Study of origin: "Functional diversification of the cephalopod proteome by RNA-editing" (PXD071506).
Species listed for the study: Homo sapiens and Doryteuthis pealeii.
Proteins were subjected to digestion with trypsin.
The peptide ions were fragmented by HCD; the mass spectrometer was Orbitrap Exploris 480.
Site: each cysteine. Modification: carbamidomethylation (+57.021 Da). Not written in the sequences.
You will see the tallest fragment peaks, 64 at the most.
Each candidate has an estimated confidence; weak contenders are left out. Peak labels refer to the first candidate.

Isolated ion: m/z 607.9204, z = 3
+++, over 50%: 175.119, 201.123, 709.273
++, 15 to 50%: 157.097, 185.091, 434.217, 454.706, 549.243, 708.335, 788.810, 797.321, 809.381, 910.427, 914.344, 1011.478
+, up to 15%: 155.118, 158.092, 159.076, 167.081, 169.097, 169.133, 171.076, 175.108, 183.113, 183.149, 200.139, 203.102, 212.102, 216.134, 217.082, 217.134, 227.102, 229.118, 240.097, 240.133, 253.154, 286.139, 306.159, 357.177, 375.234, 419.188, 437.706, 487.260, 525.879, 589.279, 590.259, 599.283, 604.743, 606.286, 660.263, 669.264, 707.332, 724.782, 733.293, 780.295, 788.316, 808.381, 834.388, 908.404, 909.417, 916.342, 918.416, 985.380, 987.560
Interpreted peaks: 175.119 = y1; 306.159 = y2; 434.217 = y3; 549.243 = y4; 709.273 = y5; 419.188 = y6(2+); 908.404 = y7; 454.706 = y7(2+); 604.743 = y9(2+); 669.264 = y10(2+); 733.293 = y11(2+); 797.321 = y12(2+); 229.118 = b2; 357.177 = b3; 914.344 = b7; 985.380 = b8; 158.092 = y1-NH3; 660.263 = y10-H2O(2+); 724.782 = y11-NH3(2+); 788.316 = y12-H2O(2+); 788.810 = y12-NH3(2+); 201.123 = a2; 200.139 = int. AK
Ranking:
  DIQQEYDAKCDQMR, carrying a sodium ion in place of a proton (+21.982 Da) at an undetermined site (90%)
Observed mass: 1820.739 Da